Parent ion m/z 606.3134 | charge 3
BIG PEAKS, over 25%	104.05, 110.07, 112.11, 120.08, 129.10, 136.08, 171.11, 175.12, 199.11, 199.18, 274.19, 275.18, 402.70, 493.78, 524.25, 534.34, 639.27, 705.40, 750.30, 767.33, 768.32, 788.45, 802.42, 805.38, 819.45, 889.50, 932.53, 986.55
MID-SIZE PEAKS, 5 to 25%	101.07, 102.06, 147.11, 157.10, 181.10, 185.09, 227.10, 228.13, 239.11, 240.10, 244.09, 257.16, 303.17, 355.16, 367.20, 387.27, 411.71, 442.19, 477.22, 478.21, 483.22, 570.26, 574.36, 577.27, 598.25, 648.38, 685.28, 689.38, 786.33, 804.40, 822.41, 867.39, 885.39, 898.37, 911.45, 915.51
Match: SPEQQDTVLNGNFIVR (very strong)
Bonds covered: 13 of 15
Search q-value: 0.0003
Protein match: Inter-alpha-trypsin inhibitor heavy chain 4 (ITIH4, A0A3Q2H3F6)
Protein's organism: Equus caballus
Order not shown by the fragments: S1-P2, E3-Q4
Labelled peaks:
175.12	y(1)
819.45	y(7)
120.08	imm(F)
705.40	y(6)
932.53	y(8)
768.32	b(7)-18
274.19	y(2)
802.42	y(7)-17
534.34	y(4)
101.07	imm(Q)
355.16	internal PEQ
685.28	b(6)
570.26	b(5)
387.27	y(3)
915.51	y(8)-17
185.09	b(2)
786.33	b(7)
598.25	internal PEQQD
442.19	b(4)
257.16	y(2)-17
157.10	a(2)
102.06	imm(E)
885.39	b(8)
867.39	b(8)-18
483.22	internal PEQQ
648.38	y(5)
Likely also present: ILPTVDGSLGLK [z=2] - y(1) 147.11, y(6) 574.36, y(7) 689.38, y(8) 788.45, y(9) 889.50, y(10) 986.55

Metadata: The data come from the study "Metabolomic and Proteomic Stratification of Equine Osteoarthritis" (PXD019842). Material from Equus caballus was analysed. Sample details: material: synovial fluid; extract: ProteoMiner depleted. The protease used was trypsin. The experiment used Q Exactive as its mass spectrometer.